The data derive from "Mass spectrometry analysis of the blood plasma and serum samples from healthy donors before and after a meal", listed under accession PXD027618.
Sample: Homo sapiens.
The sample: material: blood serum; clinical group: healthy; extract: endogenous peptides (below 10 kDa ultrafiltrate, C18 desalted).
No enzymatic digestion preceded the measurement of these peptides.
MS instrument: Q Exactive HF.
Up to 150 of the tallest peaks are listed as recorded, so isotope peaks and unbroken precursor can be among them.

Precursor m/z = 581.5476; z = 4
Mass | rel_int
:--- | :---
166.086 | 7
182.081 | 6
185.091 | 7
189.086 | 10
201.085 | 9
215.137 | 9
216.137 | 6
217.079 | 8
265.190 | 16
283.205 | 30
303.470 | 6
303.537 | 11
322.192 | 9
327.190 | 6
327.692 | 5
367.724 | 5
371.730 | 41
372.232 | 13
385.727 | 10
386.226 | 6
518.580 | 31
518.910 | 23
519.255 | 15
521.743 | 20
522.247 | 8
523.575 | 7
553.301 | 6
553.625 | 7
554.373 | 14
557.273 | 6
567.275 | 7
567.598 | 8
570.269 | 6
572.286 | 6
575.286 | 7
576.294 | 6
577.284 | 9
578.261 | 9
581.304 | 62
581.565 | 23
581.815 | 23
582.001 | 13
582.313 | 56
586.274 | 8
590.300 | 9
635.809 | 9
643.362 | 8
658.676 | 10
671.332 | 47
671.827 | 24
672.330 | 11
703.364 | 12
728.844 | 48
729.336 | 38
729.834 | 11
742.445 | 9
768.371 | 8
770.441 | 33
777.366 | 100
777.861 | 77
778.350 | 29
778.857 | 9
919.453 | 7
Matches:
* SEVRKAVPDAVESRYSRTEGS, high, 90%
Formula: C96H159N31O36; Bond coverage: 8 of 20; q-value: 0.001; Organism: Homo sapiens; Observed mass: 2322.161 Da; Stretches of unproven order: S1-E2, V3-K5, A6-V7, S13-S21
Marked peaks: y9++ at 521.743, y10++ +E at 586.274, y11++ +V at 635.809, y12++ +A at 671.332, y13++ +D at 728.844, y14++ +P at 777.366, y14+++ at 518.580, y16+++ +AV at 575.286, b2 +SE at 217.079, b7 at 770.441, b7++ at 385.727, y14-H2O++ at 768.371, b6-H2O++ at 327.190, a2 at 189.086, prec-NH3++++ at 577.284, b6-H2O++ M+1 at 327.692, b7++ M+1 at 386.226, y14+++ M+1 at 518.910, y9++ M+1 at 522.247